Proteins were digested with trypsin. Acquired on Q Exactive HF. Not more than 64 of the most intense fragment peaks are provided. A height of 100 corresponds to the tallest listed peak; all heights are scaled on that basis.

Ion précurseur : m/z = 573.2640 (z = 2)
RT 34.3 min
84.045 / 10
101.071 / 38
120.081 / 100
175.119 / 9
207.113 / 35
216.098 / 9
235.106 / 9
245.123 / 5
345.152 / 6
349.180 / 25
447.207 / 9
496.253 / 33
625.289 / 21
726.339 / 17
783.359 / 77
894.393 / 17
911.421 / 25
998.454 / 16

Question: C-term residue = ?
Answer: Arginine, R.

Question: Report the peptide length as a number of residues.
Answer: Residues: 10.

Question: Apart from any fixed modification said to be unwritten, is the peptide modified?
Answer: Negative.

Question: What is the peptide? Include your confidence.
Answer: FSQGTEFSSR (0.99)

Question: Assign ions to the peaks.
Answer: 84.045 [immonium E-H2O]; 101.071 [immonium Q]; 120.081 [immonium F]; 175.119 [y1]; 207.113 [a2]; 216.098 [internal-SQ]; 235.106 [b2]; 245.123 [y2-NH3]; 345.152 [b3-H2O]; 349.180 [y3]; 447.207 [y8-H2O^2]; 496.253 [y4]; 625.289 [y5]; 726.339 [y6]; 783.359 [y7]; 894.393 [y8-NH3]; 911.421 [y8]; 998.454 [y9]